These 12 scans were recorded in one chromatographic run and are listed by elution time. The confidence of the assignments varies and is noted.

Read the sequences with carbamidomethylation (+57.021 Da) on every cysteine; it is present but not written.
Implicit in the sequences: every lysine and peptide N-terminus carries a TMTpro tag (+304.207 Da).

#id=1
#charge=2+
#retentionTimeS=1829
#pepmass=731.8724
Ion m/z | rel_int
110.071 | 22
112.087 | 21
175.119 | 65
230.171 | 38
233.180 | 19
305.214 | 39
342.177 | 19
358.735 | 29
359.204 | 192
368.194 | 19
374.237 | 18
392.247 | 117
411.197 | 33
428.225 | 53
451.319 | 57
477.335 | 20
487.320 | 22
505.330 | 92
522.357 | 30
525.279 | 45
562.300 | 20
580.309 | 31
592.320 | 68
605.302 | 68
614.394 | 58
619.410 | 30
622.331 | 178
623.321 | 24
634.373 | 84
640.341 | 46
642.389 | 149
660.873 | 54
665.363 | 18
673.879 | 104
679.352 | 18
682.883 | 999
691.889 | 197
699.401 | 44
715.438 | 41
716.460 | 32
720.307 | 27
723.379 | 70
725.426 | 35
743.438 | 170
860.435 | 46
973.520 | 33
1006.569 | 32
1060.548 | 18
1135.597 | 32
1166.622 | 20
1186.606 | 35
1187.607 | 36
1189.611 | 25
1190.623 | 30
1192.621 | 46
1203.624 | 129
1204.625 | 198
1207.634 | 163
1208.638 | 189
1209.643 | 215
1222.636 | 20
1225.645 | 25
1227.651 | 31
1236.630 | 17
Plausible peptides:
1. SLHTPPS[+79.9663]PSR	almost certain, 99%
PTMs: phosphorylation on S7; Monoisotopic mass: 1461.7302 Da; Precursor mass error: +0.0 ppm; From protein: CCR4-NOT transcription complex subunit 2 (CNOT2, Q9NZN8); Protein's organism: Homo sapiens; Observed mass: 1461.730 Da; Termini: one end was not made by the enzyme
What each peak is: 175.119 is y1; 359.204 is y3; 720.307 is y6; 392.247 is b1; 505.330 is b2; 642.389 is b3; 743.438 is b4; 342.177 is y3-NH3; 428.225 is y4-H3PO4; 525.279 is y5-H3PO4; 622.331 is y6-H3PO4; 723.379 is y7-H3PO4; 860.435 is y8-H3PO4; 973.520 is y9-H3PO4; 487.320 is b2-H2O; 725.426 is b4-H2O; 1006.569 is b7-H3PO4; 477.335 is a2; 614.394 is a3; 715.438 is a4; 682.883 is p-H3PO4 2+; 110.071 is imm. H; 112.087 is imm. R-NH3; 305.214 is intact tag

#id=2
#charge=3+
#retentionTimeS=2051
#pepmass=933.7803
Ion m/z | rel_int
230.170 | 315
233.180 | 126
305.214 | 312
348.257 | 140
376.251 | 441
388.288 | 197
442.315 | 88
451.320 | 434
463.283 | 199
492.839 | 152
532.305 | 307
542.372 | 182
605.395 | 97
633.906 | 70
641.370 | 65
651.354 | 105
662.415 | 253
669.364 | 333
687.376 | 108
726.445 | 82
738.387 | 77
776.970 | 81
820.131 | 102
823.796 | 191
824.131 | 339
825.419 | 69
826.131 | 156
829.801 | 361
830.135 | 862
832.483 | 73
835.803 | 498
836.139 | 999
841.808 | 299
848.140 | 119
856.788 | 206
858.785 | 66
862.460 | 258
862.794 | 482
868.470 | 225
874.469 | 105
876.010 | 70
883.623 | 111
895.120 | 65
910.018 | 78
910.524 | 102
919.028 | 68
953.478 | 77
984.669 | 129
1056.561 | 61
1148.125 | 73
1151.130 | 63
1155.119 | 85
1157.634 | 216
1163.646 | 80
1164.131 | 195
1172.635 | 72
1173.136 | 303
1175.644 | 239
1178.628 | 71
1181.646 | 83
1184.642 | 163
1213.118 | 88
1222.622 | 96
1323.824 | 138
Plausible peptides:
1. ASSHS[+79.9663]S[+79.9663]QTQGGGS[+79.9663]VTKK	more likely than not, 75%
2. ASS[+79.9663]HS[+79.9663]SQTQGGGS[+79.9663]VTKK	less likely, 10%
3. ASS[+79.9663]HSS[+79.9663]QTQGGGS[+79.9663]VTKK	less likely, 5%
Same sequence; the site is what is uncertain.
From protein: Prelamin-A/C (LMNA, P02545); Protein's organism: Homo sapiens; Observed mass: 2798.319 Da
What each peak is, taking the likeliest candidate: 451.320 is y1; 883.623 is y2; 442.315 is y2 2+; 984.669 is y3; 492.839 is y3 2+; 542.372 is y4 2+; 376.251 is b1; 463.283 is b2; 687.376 is b4; 605.395 is y6-H3PO4 2+; 633.906 is y7-H3PO4 2+; 1323.824 is y8-H3PO4; 662.415 is y8-H3PO4 2+; 726.445 is y9-H3PO4 2+; 776.970 is y10-H3PO4 2+; 532.305 is b3-H2O; 669.364 is b4-H2O; 348.257 is a1; 305.214 is intact tag

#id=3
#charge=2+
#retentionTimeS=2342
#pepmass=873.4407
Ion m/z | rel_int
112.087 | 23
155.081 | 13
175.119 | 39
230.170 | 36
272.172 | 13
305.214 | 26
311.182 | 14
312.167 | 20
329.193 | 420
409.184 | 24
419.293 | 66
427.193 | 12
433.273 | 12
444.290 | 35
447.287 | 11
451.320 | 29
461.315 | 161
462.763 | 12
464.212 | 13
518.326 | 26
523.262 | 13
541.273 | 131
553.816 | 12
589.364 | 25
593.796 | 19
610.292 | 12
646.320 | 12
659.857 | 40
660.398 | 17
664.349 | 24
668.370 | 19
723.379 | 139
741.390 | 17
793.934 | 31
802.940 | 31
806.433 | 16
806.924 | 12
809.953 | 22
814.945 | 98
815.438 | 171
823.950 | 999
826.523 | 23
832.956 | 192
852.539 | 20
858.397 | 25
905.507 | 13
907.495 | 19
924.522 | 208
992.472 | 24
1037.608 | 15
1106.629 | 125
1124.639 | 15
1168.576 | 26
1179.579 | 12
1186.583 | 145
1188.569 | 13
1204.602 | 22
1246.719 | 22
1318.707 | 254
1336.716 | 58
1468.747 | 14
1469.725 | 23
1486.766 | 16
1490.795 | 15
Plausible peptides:
1. RPPGPDLS[+79.9663]PDGPR via the M+1 peak	almost certain, 99%
PTMs: phosphorylation on S8; Monoisotopic mass: 1743.8630 Da; From protein: Fibroblast growth factor receptor 4 (FGFR4, P22455); Protein's organism: Homo sapiens; Observed mass: 1744.867 Da (M+1 peak)
What each peak is: 175.119 is y1; 272.172 is y2; 329.193 is y3; 541.273 is y5; 461.315 is b1; 924.522 is b6; 462.763 is b6 2+; 1037.608 is b7; 1204.602 is b8; 311.182 is y3-H2O; 312.167 is y3-NH3; 427.193 is y4-NH3; 523.262 is y5-H2O; 610.292 is y6-H3PO4; 723.379 is y7-H3PO4; 992.472 is y10-H3PO4; 907.495 is b6-NH3; 1106.629 is b8-H3PO4; 1186.583 is b8-H2O; 553.816 is b8-H3PO4 2+; 593.796 is b8-H2O 2+; 1318.707 is b10-H3PO4; 659.857 is b10-H3PO4 2+; 823.950 is p-H3PO4 2+; 155.081 is int(PG); 464.212 is int(PPGPD); 112.087 is imm. R-NH3; 305.214 is intact tag

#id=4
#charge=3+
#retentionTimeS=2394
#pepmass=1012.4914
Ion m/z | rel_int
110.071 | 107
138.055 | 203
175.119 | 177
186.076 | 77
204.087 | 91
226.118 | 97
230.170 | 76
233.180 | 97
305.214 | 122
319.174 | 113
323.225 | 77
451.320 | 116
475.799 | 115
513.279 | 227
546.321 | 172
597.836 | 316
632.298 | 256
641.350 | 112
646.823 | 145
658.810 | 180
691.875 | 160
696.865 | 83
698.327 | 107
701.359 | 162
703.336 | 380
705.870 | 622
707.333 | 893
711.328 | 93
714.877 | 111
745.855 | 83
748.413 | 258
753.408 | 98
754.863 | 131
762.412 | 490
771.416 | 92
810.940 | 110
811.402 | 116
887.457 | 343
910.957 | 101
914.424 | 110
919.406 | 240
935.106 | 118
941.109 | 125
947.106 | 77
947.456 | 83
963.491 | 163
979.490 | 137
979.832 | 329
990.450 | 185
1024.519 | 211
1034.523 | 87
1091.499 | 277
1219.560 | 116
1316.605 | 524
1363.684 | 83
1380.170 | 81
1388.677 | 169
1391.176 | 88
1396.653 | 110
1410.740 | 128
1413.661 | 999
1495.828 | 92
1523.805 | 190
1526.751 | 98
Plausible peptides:
1. GSKS[+79.9663]EDSELPPQTASEAPSEGSR via the M+1 peak	about even, 55%
2. GS[+79.9663]KSEDSELPPQTASEAPSEGSR via the M+1 peak	about even, 45%
Same sequence; the site is what is uncertain.
From protein: SH3 and PX domain-containing protein 2A (SH3PXD2A, Q5TCZ1); Protein's organism: Homo sapiens; Observed mass: 3034.452 Da (M+1 peak)
What each peak is, taking the likeliest candidate: 175.119 is y1; 319.174 is y3; 632.298 is y6; 703.336 is y7; 919.406 is y9; 990.450 is y10; 1091.499 is y11; 1219.560 is y12; 1316.605 is y13; 658.810 is y13 2+; 1413.661 is y14; 707.333 is y14 2+; 1526.751 is y15; 646.823 is b6 2+; 754.863 is b8 2+; 811.402 is b9 2+; 1396.653 is y14-NH3; 698.327 is y14-H2O 2+; 475.799 is b4-H3PO4 2+; 597.836 is b6-H3PO4 2+; 641.350 is b7-H3PO4 2+; 1410.740 is b8-H3PO4; 705.870 is b8-H3PO4 2+; 745.855 is b8-H2O 2+; 1523.805 is b9-H3PO4; 762.412 is b9-H3PO4 2+; 810.940 is b10-H3PO4 2+; 963.491 is b12-H2O 2+; 979.490 is p-H3PO4 3+; 226.118 is int(PQ); 305.214 is intact tag; 979.832 is p-H3PO4 3+ isotope

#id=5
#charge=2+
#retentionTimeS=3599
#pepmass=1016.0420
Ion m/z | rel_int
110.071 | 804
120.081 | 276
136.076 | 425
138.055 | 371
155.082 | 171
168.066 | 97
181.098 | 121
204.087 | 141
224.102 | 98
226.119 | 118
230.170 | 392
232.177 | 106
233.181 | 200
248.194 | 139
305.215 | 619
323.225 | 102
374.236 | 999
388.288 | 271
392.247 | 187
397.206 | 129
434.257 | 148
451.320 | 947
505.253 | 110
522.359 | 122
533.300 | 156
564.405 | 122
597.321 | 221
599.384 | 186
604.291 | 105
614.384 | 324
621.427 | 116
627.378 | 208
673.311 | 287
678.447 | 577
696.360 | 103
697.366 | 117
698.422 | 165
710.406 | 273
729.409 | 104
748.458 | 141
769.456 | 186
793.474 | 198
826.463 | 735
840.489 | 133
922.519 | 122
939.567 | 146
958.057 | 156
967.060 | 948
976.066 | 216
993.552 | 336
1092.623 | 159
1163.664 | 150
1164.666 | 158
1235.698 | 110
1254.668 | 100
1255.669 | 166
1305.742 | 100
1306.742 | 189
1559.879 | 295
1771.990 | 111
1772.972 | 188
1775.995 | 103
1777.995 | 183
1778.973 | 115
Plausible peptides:
1. S[+79.9663]PGVAAAVAEDGGLK via the M+1 peak	almost certain, 99%
PTMs: phosphorylation on S1; Monoisotopic mass: 2029.0742 Da; From protein: DCN1-like protein 5 (DCUN1D5, Q9BTE7); Protein's organism: Homo sapiens; Observed mass: 2030.069 Da (M+1 peak)
What each peak is: 451.320 is y1; 564.405 is y2; 621.427 is y3; 678.447 is y4; 793.474 is y5; 922.519 is y6; 993.552 is y7; 1092.623 is y8; 1163.664 is y9; 1305.742 is y11; 627.378 is b4-H3PO4; 698.422 is b5-H3PO4; 769.456 is b6-H3PO4; 840.489 is b7-H3PO4; 939.567 is b8-H3PO4; 1254.668 is b11-H3PO4; 305.215 is intact tag; 1164.666 is y9 isotope; 1255.669 is b11-H3PO4 isotope; 1306.742 is y11 isotope

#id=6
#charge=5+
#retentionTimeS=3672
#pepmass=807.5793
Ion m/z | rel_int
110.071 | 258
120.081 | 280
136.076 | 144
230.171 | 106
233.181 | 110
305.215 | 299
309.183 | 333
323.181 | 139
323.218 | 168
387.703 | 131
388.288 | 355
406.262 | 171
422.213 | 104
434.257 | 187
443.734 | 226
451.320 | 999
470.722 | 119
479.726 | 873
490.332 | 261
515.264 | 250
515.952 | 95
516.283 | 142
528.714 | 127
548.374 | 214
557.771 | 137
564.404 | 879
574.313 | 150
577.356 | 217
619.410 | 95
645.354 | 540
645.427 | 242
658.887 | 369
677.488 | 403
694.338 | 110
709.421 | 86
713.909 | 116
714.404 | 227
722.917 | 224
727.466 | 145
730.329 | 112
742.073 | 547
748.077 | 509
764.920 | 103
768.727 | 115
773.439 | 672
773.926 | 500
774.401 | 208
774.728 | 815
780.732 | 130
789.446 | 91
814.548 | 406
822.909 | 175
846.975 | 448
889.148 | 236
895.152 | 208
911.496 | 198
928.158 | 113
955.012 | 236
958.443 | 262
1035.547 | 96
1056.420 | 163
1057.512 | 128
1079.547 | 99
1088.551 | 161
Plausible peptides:
1. EAS[+79.9663]AES[+79.9663]DVGKSS[+79.9663]ESEFTQYTTHHILK	about even, 45%
2. EAS[+79.9663]AES[+79.9663]DVGKS[+79.9663]SESEFTQYTTHHILK	about even, 45%
3. EAS[+79.9663]AES[+79.9663]DVGKSSES[+79.9663]EFTQYTTHHILK	less likely, 5%
Same sequence; the site is what is uncertain.
From protein: Protein ITPRID2 (ITPRID2, P28290); Protein's organism: Homo sapiens; Observed mass: 4032.860 Da
What each peak is, taking the likeliest candidate: 451.320 is y1; 564.404 is y2; 677.488 is y3; 814.548 is y4; 577.356 is y7 2+; 658.887 is y8 2+; 722.917 is y9 2+; 773.439 is y10 2+; 846.975 is y11 2+; 911.496 is y12 2+; 955.012 is y13 2+; 434.257 is b1; 713.909 is y9-H2O 2+; 714.404 is y9-NH3 2+; 764.920 is y10-NH3 2+; 574.313 is b3-H3PO4; 645.354 is b4-H3PO4; 774.401 is b5-H3PO4; 1056.420 is b7-H3PO4; 822.909 is b10-H3PO4 2+; 406.262 is a1; 490.332 is int(GK); 110.071 is imm. H; 120.081 is imm. F; 136.076 is imm. Y; 305.215 is intact tag

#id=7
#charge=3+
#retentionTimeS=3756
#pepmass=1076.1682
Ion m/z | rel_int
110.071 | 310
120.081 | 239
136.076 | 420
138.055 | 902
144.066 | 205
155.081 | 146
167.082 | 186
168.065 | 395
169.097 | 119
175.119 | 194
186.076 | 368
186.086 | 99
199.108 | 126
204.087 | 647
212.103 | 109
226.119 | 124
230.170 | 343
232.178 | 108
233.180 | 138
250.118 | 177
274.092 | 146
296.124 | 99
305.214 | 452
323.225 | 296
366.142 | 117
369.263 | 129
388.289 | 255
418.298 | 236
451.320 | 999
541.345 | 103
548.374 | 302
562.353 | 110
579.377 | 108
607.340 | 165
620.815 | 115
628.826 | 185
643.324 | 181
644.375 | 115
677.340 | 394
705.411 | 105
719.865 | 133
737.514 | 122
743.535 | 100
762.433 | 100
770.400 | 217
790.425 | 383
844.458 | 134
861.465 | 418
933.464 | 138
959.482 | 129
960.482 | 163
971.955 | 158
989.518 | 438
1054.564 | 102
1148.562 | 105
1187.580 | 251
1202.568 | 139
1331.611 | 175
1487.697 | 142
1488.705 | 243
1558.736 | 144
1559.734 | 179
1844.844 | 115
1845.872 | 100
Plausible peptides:
1. DQELAQES[+79.9663]PPGMAGVENEDEAELNLR via the M+1 peak	highly likely, 90%
PTMs: phosphorylation on S8; Monoisotopic mass: 3224.4505 Da; From protein: Nestin (NES, P48681); Protein's organism: Homo sapiens; Observed mass: 3225.483 Da (M+1 peak)
What each peak is: 175.119 is y1; 644.375 is y5; 844.458 is y7; 959.482 is y8; 1202.568 is y10; 1331.611 is y11; 1487.697 is y13; 1558.736 is y14; 677.340 is b3; 790.425 is b4; 861.465 is b5; 989.518 is b6; 1187.580 is b8-H3PO4; 762.433 is a4; 305.214 is intact tag; 960.482 is y8 isotope; 1488.705 is y13 isotope; 1559.734 is y14 isotope

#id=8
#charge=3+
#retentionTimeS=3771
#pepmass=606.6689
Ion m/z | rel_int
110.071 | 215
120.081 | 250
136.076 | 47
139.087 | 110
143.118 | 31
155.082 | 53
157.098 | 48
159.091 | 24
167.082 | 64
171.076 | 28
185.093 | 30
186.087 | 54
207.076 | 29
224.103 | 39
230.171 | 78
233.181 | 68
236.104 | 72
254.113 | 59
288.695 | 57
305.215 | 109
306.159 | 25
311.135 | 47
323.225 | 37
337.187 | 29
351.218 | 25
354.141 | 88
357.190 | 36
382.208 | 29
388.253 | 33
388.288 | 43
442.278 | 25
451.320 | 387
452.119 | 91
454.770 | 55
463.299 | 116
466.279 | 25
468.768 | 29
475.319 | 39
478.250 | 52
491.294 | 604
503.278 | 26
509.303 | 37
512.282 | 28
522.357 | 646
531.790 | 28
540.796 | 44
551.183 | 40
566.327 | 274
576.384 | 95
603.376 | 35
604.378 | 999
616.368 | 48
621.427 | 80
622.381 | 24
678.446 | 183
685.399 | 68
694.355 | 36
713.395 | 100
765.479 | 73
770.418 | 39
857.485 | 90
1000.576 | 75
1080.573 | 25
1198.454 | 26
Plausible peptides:
1. WLPSS[+79.9663]PSGVAK via the M+1 peak	highly likely, 90%
2. WLPS[+79.9663]SPSGVAK via the M+1 peak	less likely, 5%
Same sequence; the site is what is uncertain.
PTMs: phosphorylation on S5; Monoisotopic mass: 1815.9781 Da; From protein: MAX gene-associated protein (MGA, Q8IWI9); Protein's organism: Homo sapiens; Observed mass: 1816.985 Da (M+1 peak)
What each peak is, taking the likeliest candidate: 451.320 is y1; 522.357 is y2; 621.427 is y3; 678.446 is y4; 765.479 is y5; 491.294 is b1; 604.378 is b2; 466.279 is y7-H3PO4 2+; 857.485 is b5-H3PO4; 463.299 is a1; 576.384 is a2; 157.098 is int(GV); 167.082 is int(PS-H2O); 185.093 is int(PS); 159.091 is imm. W; 305.215 is intact tag

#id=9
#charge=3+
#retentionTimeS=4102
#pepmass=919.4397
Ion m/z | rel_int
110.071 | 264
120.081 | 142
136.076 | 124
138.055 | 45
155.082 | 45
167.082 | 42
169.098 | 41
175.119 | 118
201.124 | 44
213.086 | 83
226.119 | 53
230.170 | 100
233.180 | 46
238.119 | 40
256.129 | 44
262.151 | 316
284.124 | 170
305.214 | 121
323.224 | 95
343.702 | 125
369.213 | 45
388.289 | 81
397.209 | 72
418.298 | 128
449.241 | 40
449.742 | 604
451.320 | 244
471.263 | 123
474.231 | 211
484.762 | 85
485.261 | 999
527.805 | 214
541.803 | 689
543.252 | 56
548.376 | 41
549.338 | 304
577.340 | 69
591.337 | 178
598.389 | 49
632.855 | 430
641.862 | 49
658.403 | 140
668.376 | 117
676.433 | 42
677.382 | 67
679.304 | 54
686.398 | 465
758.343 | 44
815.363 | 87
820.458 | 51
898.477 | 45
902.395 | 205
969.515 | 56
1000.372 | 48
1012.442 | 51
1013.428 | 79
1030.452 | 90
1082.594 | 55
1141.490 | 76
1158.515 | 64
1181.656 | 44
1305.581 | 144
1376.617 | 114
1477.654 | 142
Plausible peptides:
1. LMHPDALVTAFQQSGSQS[+79.9663]PDSR	almost certain, 98%
PTMs: phosphorylation on S18; Monoisotopic mass: 2755.2961 Da; Precursor mass error: +0.4 ppm; From protein: TBC1 domain family member 8 (TBC1D8, O95759); Protein's organism: Homo sapiens; Observed mass: 2755.297 Da; Termini: one end was not made by the enzyme
What each peak is: 175.119 is y1; 262.151 is y2; 474.231 is y4; 1000.372 is y9; 418.298 is b1; 549.338 is b2; 686.398 is b3; 343.702 is b3 2+; 898.477 is b5; 449.742 is b5 2+; 969.515 is b6; 485.261 is b6 2+; 1082.594 is b7; 541.803 is b7 2+; 1181.656 is b8; 591.337 is b8 2+; 641.862 is b9 2+; 677.382 is b10 2+; 543.252 is y5-H3PO4; 758.343 is y7-H3PO4; 815.363 is y8-H3PO4; 902.395 is y9-H3PO4; 1030.452 is y10-H3PO4; 1158.515 is y11-H3PO4; 1305.581 is y12-H3PO4; 1376.617 is y13-H3PO4; 1477.654 is y14-H3PO4; 632.855 is b9-H2O 2+; 658.403 is a3; 201.124 is int(VT); 213.086 is int(PD); 284.124 is int(PDA); 397.209 is int(PDAL); 110.071 is imm. H; 120.081 is imm. F; 305.214 is intact tag

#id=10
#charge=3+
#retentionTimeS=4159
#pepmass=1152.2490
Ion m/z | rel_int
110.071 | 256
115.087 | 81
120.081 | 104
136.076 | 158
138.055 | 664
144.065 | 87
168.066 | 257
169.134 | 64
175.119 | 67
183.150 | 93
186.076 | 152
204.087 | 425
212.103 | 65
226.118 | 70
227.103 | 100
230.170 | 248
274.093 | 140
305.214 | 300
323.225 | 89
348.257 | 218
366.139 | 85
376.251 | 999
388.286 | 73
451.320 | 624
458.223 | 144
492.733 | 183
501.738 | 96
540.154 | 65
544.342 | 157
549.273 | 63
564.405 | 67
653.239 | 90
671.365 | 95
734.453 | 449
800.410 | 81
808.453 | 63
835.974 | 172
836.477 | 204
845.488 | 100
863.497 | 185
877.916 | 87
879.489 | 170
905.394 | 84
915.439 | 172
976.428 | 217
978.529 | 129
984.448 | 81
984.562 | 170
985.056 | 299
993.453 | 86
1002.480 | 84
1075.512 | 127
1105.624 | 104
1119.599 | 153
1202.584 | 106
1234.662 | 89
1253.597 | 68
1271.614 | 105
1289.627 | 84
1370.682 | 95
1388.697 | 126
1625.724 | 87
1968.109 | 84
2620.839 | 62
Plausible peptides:
1. APS[+79.9663]EEDSLSSVPISPYKDEPWK via the M+1 peak	highly likely, 90%
PTMs: phosphorylation on S3; Monoisotopic mass: 3452.7574 Da; From protein: Small ribosomal subunit protein mS40 (MRPS18B, Q9Y676); Protein's organism: Homo sapiens; Observed mass: 3453.725 Da (M+1 peak)
What each peak is: 451.320 is y1; 734.453 is y3; 863.497 is y4; 978.529 is y5; 835.974 is y8 2+; 879.489 is y9 2+; 1968.109 is y11; 984.562 is y11 2+; 376.251 is b1; 845.488 is y4-H2O; 671.365 is b4-H3PO4; 800.410 is b5-H3PO4; 915.439 is b6-H3PO4; 1002.480 is b7-H3PO4; 1202.584 is b9-H3PO4; 1289.627 is b10-H3PO4; 1388.697 is b11-H3PO4; 348.257 is a1; 227.103 is int(EP); 808.453 is int(PYKD); 136.076 is imm. Y; 305.214 is intact tag; 836.477 is y8 2+ isotope; 985.056 is y11 2+ isotope

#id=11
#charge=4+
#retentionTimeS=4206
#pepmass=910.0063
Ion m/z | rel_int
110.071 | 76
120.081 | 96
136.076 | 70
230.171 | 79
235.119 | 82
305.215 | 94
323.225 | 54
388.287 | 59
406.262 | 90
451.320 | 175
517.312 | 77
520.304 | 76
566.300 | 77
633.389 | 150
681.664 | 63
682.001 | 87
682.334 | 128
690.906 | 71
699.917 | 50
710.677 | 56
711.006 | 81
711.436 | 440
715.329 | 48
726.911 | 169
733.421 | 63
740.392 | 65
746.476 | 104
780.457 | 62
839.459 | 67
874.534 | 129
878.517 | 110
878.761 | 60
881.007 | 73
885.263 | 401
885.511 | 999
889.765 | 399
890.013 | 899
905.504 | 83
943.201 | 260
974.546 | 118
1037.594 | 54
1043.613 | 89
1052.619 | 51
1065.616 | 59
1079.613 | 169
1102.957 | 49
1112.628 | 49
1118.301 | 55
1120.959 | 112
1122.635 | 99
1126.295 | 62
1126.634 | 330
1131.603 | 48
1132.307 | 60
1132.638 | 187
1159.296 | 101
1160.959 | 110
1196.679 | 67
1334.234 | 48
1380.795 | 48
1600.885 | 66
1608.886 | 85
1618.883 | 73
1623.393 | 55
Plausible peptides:
1. TNILQYASTRPPTLSPIPHIPRS[+79.9663]PYK via the M+1 peak	almost certain, 99%
PTMs: phosphorylation on S23; Monoisotopic mass: 3634.9886 Da; From protein: Retinoblastoma-associated protein (RB1, P06400); Protein's organism: Homo sapiens; Observed mass: 3635.996 Da (M+1 peak)
What each peak is: 451.320 is y1; 711.436 is y3; 566.300 is y6 2+; 406.262 is b1; 520.304 is b2; 633.389 is b3; 746.476 is b4; 874.534 is b5; 1037.594 is b6; 726.911 is b10 2+; 974.546 is b15 2+; 1079.613 is b17 2+; 1196.679 is b19 2+; 780.457 is y4-H3PO4; 517.312 is y6-H3PO4 2+; 1380.795 is y9-H3PO4; 690.906 is y9-H3PO4 2+; 1043.613 is y16-H3PO4 2+; 885.263 is p-H3PO4 4+; 905.504 is p-NH3 4+; 110.071 is imm. H; 136.076 is imm. Y; 305.215 is intact tag; 885.511 is p-H3PO4 4+ isotope

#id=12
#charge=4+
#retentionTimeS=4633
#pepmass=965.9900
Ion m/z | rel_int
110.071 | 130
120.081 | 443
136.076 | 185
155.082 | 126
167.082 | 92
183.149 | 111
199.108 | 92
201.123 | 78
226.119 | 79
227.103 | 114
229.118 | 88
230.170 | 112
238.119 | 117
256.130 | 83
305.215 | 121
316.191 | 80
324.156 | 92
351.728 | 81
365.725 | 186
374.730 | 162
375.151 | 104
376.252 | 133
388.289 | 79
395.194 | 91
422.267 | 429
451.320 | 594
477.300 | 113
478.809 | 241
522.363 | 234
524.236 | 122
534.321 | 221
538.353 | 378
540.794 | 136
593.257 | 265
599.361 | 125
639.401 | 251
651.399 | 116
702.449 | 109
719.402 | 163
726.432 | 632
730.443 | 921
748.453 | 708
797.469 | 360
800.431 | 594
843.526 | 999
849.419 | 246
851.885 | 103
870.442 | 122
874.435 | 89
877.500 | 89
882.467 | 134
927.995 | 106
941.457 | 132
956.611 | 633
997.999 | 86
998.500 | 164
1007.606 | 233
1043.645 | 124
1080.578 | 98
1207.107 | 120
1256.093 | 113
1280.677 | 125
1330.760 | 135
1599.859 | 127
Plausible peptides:
1. ATGPVLISTADFEGPM[+15.9949]PSAPPEAES[+79.9663]PLASTSK via the M+1 peak	almost certain, 99%
PTMs: oxidation on M16 and phosphorylation on S25; Monoisotopic mass: 3858.9135 Da; From protein: Biorientation of chromosomes in cell division protein 1-like 1 (BOD1L1, Q8NFC6); Protein's organism: Homo sapiens; Observed mass: 3859.931 Da (M+1 peak)
What each peak is: 451.320 is y1; 538.353 is y2; 639.401 is y3; 726.432 is y4; 797.469 is y5; 1007.606 is y7; 849.419 is y13 2+; 376.252 is b1; 477.300 is b2; 534.321 is b3; 730.443 is b5; 843.526 is b6; 956.611 is b7; 1043.645 is b8; 1330.760 is b11; 1599.859 is y13-H3PO4; 800.431 is y13-H3PO4 2+; 927.995 is y16-H3PO4 2+; 702.449 is a5; 155.082 is int(GP); 199.108 is int(PE-CO); 201.123 is int(IS); 227.103 is int(PE); 238.119 is int(TGP-H2O); 256.130 is int(TGP); 324.156 is int(PPE); 375.151 is int(STAD); 395.194 is int(APPE); 524.236 is int(PPEAE); 120.081 is imm. F; 305.215 is intact tag

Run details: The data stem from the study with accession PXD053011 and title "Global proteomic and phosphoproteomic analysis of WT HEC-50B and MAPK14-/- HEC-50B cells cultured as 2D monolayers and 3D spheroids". The sample was obtained from Homo sapiens. The sample: strain: HEC-50B; material: cells; time: 12 days culture; extract: phosphopeptides (Fe-NTA enrichment); mixed conditions: wild type and MAPK14 knockout, 2D monolayer and 3D spheroid; fraction: 2. Cleavage enzyme: trypsin. The measurements used Orbitrap Exploris 480 as the mass spectrometer and HCD for fragmentation.